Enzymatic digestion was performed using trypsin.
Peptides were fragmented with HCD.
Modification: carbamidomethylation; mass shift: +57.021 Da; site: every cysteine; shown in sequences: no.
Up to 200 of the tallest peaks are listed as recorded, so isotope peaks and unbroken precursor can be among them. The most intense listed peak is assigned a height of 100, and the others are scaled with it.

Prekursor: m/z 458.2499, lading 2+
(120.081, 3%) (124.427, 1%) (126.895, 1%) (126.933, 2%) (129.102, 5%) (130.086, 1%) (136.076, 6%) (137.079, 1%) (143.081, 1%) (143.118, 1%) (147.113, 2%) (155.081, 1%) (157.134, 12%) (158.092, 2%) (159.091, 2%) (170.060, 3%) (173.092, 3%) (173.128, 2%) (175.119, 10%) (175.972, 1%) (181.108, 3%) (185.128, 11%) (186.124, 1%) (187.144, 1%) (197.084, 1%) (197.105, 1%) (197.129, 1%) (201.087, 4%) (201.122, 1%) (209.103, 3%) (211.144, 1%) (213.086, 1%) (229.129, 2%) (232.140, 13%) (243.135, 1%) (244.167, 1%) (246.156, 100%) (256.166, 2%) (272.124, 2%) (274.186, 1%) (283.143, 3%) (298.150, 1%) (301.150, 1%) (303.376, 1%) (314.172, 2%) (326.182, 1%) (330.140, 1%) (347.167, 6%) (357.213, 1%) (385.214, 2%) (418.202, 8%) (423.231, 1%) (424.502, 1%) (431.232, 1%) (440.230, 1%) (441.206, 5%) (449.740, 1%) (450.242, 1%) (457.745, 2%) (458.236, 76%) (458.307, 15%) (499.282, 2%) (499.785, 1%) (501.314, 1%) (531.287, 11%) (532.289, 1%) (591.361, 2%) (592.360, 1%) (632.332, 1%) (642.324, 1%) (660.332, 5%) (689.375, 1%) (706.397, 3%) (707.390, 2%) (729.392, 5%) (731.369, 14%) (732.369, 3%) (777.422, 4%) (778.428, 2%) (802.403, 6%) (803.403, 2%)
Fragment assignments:
y1 175.119
y2 232.140
y3 347.167
y4 418.202
y5 531.287
y6 660.332
y7 731.369
y8 802.403
b2 185.128
b3 256.166
y1-NH3 158.092
y3-NH3 330.140
y6-H2O 642.324
a2 157.134
prec-NH3(2+) 449.740
internal AAE 272.124
internal AEI 314.172
prec-NH3(2+)+i 450.242
y5+i 532.289
y7+i 732.369
y8+i 803.403
Proposed peptide: LAAEIAN(deam)GR
Match confidence: 50%
Close rivals: LAAELAN(deam)GR, probability 50%
Mass alone cannot separate the I and L versions.